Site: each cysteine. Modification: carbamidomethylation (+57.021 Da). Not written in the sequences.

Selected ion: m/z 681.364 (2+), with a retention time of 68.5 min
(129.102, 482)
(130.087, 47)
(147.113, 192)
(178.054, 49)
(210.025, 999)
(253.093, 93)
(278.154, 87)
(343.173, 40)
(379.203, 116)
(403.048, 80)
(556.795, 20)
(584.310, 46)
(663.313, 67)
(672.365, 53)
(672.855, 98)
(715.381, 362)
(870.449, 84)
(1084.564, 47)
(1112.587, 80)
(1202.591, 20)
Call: RADAAVGTQLTMK [0.99]
Backbone bonds with an ion: 6 of 12
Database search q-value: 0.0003
Protein match: Amino acid ABC transporter, periplasmic amino acid-binding protein (PP_4428, Q88EM6)
Protein positions: 193-205
Precursor neutral mass: 1360.713 Da
Order not shown by the fragments: R1-D3, A4-V6, G7-Q9
Peak assignments: y1-H2O at 129.102, y1-NH3 at 130.087, y1 at 147.113, y2 at 278.154, b3 at 343.173, y3 at 379.203, b6 at 584.310, parent-H2O^2+ at 672.365, parent-NH3^2+ at 672.855, b9 at 870.449, b11 at 1084.564

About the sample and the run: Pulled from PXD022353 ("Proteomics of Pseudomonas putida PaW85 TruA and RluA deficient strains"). In terms of species, the sample is from Pseudomonas putida KT2440. Conditions of this sample: strain: PaW85 (KT2440 isogenic); material: whole cells; genotype: wild type; medium: M9 glucose + casamino acids; time: mid-log phase. Cleaved with trypsin. Measurements were performed with LTQ Orbitrap XL as the instrument.